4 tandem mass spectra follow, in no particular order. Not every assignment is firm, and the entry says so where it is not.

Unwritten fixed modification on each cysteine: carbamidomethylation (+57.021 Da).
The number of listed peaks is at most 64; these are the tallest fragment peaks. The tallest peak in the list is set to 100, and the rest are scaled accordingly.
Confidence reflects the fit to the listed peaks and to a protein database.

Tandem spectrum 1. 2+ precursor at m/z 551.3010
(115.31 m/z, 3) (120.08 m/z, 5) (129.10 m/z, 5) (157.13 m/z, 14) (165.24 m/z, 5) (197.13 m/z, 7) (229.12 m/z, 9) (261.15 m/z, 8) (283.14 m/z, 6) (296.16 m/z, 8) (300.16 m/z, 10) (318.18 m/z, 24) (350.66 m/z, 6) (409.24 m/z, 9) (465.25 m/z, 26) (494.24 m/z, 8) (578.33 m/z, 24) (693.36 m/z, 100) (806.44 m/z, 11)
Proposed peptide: (-17.03)-QLAIDLFGNK
P(correct): 99%
Modifications: cyclisation to pyroglutamate on the N-terminus; Chemical formula: C51H80N12O15; Mass error: +0.8 ppm; Measured neutral mass: 1100.587 Da
Fragment matches: 261.15 [y2+ +NK], 318.18 [y3+ +G], 465.25 [y4+ +F], 578.33 [y5+ +L], 693.36 [y6+ +D], 806.44 [y7+ +I], 296.16 [b3+ +(-17.03)-QLA], 409.24 [b4+ +I], 129.10 [y1-H2O+], 197.13 [a2+], 229.12 [int. ID], 300.16 [int. AID], 120.08 [imm. F]

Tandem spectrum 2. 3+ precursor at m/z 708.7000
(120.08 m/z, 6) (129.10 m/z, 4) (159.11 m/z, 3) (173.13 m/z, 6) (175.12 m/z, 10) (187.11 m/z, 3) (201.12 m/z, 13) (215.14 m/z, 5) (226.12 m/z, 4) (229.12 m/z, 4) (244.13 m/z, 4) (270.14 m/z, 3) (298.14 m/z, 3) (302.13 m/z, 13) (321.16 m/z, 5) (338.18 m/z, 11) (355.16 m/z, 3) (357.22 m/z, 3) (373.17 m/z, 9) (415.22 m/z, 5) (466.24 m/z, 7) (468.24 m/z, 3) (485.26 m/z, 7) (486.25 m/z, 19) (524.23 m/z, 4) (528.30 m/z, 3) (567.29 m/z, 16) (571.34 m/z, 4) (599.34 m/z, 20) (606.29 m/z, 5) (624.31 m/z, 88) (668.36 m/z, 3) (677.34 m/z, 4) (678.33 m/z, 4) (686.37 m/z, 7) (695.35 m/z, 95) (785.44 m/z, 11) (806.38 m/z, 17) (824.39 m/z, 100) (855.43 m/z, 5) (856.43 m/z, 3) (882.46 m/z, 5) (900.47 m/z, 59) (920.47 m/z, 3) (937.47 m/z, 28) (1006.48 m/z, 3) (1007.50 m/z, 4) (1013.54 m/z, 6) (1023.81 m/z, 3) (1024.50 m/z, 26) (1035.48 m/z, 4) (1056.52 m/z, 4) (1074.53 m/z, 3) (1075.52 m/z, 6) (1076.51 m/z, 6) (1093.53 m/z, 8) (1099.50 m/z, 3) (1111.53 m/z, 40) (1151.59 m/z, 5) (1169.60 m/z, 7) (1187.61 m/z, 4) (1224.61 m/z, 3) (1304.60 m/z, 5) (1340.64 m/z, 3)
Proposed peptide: DKEIISVDISSLEAGTQYR
P(correct): 99%
Modifications: none; Chemical formula: C91H150N24O34; Mass error: +1.7 ppm; Measured neutral mass: 2123.078 Da
Fragment matches: 175.12 [y1+ +R], 338.18 [y2+ +Y], 466.24 [y3+ +Q], 567.29 [y4+ +T], 624.31 [y5+ +G], 695.35 [y6+ +A], 824.39 [y7+ +E], 937.47 [y8+ +L], 1024.50 [y9+ +S], 1111.53 [y10+ +S], 1224.61 [y11+ +I], 244.13 [b2+ +DK], 373.17 [b3+ +E], 486.25 [b4+ +I], 599.34 [b5+ +I], 686.37 [b6+ +S], 785.44 [b7+ +V], 900.47 [b8+ +D], 1013.54 [b9+ +I], 1187.61 [b11+ +SS], 321.16 [y2-NH3+], 677.34 [y6-H2O+], 806.38 [y7-H2O+], 1006.48 [y9-H2O+], 1093.53 [y10-H2O+], 226.12 [b2-H2O+], 355.16 [b3-H2O+], 468.24 [b4-H2O+], 668.36 [b6-H2O+], 882.46 [b8-H2O+], 1169.60 [b11-H2O+], 571.34 [a5+], 159.11 [int. SV-CO], 173.13 [int. IS-CO], 187.11 [int. SV], 201.12 [int. IS], 229.12 [int. DI], 302.13 [int. SVD], 415.22 [int. ISVD]

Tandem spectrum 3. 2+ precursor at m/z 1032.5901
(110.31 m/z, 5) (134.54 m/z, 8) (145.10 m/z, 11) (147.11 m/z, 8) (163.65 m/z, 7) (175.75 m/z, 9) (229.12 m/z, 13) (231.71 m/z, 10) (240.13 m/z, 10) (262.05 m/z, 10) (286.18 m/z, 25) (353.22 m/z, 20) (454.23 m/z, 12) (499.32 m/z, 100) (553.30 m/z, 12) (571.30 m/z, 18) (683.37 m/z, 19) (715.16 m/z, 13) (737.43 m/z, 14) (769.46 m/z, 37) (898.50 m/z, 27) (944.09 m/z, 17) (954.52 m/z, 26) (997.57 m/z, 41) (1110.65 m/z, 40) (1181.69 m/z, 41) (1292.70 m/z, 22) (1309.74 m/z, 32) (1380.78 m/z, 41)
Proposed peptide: TAIVEGLAQAIVEGNVPAAIK
P(correct): 99%
Modifications: none; Chemical formula: C92H158N24O29; Mass error: +1.4 ppm; Measured neutral mass: 2063.166 Da
Fragment matches: 147.11 [y1+ +K], 499.32 [y5+], 769.46 [y8+ +GNV], 898.50 [y9+ +E], 997.57 [y10+ +V], 1110.65 [y11+ +I], 1181.69 [y12+ +A], 1309.74 [y13+ +Q], 1380.78 [y14+ +A], 286.18 [b3+ +TAI], 571.30 [b6+ +VEG], 954.52 [b10+], 1292.70 [y13-NH3+], 553.30 [b6-H2O+], 145.10 [a2+], 229.12 [int. VE], 240.13 [int. PAA], 353.22 [int. PAAI]

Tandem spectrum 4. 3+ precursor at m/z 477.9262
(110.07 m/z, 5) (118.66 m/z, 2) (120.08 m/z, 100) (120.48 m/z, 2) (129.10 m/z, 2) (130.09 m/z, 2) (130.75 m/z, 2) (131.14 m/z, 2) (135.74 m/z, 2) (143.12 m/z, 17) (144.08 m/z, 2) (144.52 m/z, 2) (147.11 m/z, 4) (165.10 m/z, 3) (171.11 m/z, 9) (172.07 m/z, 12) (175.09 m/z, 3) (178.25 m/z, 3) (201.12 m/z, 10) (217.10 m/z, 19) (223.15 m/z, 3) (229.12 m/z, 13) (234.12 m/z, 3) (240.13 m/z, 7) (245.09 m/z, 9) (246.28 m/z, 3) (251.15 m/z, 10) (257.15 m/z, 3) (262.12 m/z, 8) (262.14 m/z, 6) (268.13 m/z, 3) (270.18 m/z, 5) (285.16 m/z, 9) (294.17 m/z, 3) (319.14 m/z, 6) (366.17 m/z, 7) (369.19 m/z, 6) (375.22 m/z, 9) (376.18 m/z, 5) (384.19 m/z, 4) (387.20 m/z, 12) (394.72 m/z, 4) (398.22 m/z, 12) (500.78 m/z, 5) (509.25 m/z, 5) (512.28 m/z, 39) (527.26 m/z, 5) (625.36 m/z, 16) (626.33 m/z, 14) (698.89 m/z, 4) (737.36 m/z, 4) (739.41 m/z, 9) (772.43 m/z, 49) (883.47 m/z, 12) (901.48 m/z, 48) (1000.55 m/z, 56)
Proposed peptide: FNGIVEFLHLDK
P(correct): 50%
Alternatives: FNGIVEFIHLDK (50%)
Measured neutral mass: 1430.757 Da
Fragment matches, assuming the first: 147.11 [y1+ +K], 262.14 [y2+ +D], 375.22 [y3+ +L], 512.28 [y4+ +H], 625.36 [y5+ +L], 772.43 [y6+ +F], 901.48 [y7+ +E], 1000.55 [y8+ +V], 500.78 [y8++], 262.12 [b2+ +FN], 319.14 [b3+ +G], 129.10 [y1-H2O+], 130.09 [y1-NH3+], 883.47 [y7-H2O+], 245.09 [b2-NH3+], 234.12 [a2+], 143.12 [int. GI-CO], 144.08 [int. NG-CO], 171.11 [int. GI], 172.07 [int. NG], 201.12 [int. VE-CO], 223.15 [int. LH-CO], 229.12 [int. VE], 251.15 [int. LH], 270.18 [int. GIV], 285.16 [int. NGI], 366.17 [int. HLD], 376.18 [int. VEF], 398.22 [int. FLH], 527.26 [int. EFLH], 110.07 [imm. H], 120.08 [imm. F]

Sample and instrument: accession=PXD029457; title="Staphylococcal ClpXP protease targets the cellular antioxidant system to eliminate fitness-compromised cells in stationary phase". Organism(s): Staphylococcus aureus. Digestion enzyme: trypsin. Analysis was carried out on Orbitrap Fusion Lumos.